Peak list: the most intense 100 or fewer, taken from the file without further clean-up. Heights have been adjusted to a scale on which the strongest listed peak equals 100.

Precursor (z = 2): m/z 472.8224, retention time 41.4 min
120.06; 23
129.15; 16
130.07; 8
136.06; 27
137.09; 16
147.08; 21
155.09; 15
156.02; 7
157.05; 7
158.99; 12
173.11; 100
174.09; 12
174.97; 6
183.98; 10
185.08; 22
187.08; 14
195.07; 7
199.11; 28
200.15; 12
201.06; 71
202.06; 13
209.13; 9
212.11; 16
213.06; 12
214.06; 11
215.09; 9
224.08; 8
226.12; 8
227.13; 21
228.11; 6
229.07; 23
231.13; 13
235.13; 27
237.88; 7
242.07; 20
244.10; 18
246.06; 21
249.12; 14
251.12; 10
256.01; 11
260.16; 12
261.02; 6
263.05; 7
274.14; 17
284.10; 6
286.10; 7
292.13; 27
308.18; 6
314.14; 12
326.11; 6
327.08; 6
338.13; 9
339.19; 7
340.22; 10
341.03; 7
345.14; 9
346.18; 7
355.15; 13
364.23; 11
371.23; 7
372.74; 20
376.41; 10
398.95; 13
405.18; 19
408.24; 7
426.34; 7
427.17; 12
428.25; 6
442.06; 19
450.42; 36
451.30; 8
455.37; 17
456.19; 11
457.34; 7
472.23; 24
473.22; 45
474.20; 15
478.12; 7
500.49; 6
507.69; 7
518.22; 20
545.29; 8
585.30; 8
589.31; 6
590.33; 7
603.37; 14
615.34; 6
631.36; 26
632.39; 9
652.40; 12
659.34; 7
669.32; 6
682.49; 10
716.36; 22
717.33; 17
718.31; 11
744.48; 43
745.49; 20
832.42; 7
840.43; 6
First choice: SILLILHK(+8) - 99%
PTMs: a heavy SILAC label on K8 | Elemental formula: C39[13C]6H81N9[15N]2O10 | Theoretical neutral mass: 943.6310 Da | Bonds covered: 6 of 7 | Source protein: Nucleolar complex protein 4 (NOC4, Q06512) | Location: 276-283 | Protein's organism: Saccharomyces cerevisiae | Precursor neutral mass: 943.630 Da | Order taken from the database: S1-I2
Fragment annotation:
  155.09 y1+
  173.11 a2+
  201.06 b2+
  274.14 y2-H2O+
  286.10 a3+
  292.13 y2+
  314.14 b3+
  372.74 y6++
  405.18 y3+
  427.17 b4+
  518.22 y4+
  631.36 y5+
  632.39 y5+ 13C
  744.48 y6+
  745.49 y6+ 13C
  840.43 y7-NH3+

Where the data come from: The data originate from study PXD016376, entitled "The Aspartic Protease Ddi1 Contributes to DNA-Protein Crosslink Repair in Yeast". Sample source (organism): Saccharomyces cerevisiae. Conditions of this sample: material: chromatin fraction. Proteolytic enzyme: trypsin. Mass spectrometer: Orbitrap Fusion. Fragmentation method: HCD. Fragment tolerance: 0.5 m/z.